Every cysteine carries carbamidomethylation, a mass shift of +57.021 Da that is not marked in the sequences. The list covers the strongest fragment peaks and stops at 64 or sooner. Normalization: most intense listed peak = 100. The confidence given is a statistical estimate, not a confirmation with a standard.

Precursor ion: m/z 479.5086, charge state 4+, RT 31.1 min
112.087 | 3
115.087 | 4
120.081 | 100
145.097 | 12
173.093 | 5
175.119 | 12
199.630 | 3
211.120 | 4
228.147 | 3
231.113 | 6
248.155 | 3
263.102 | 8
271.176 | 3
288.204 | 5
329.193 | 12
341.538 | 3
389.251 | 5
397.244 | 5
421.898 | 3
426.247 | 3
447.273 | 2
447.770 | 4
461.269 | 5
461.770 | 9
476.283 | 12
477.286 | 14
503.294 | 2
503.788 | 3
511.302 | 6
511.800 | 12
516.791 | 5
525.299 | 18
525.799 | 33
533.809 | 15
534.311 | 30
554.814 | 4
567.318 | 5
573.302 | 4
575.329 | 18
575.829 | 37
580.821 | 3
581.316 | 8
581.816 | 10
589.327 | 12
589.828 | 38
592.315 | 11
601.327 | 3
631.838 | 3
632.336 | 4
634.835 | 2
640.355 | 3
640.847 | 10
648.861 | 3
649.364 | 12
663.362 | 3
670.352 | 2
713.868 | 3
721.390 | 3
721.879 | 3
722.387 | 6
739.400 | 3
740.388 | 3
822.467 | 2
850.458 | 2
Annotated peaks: 120.081 (immonium F) | 525.299 (b9^2) | 329.193 (b3) | 476.283 (y4) | 589.327 (b10^2) | 175.119 (y1) | 145.097 (a2) | 461.269 (b8^2) | 173.093 (b2) | 389.251 (y3) | 288.204 (y2) | 516.791 (b9-NH3^2) | 573.302 (y5-H2O) | 271.176 (y2-NH3) | 112.087 (immonium R-NH3) | 580.821 (b10-NH3^2) | 426.247 (b4)
Leading candidate: TARPPLREQQFN(deam)STIR
Posterior probability: 65%
Other candidates: TARPPLREQQ(deam)FNSTIR (25%); TARPPLREQ(deam)QFNSTIR (5%)
Observed mass: 1914.005 Da

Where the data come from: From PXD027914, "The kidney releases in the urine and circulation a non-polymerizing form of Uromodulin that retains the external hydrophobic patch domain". Organism(s): Homo sapiens. The study asks whether a non-polymerizing form of uromodulin that keeps the external hydrophobic patch (THP+EHP) exists in urine and serum. Uromodulin was immunoprecipitated from human urine (after removing polymerizing THP) or from serum and digested with trypsin or chymotrypsin to map its C terminus by LC-MS/MS with different fragmentation modes. Recorded for this sample: material: urine; method: Orbitrap Exploris 480, FAIMS 3 compensation voltages, 180 min gradient. Peptides were produced with trypsin as the protease. Frag. method: HCD.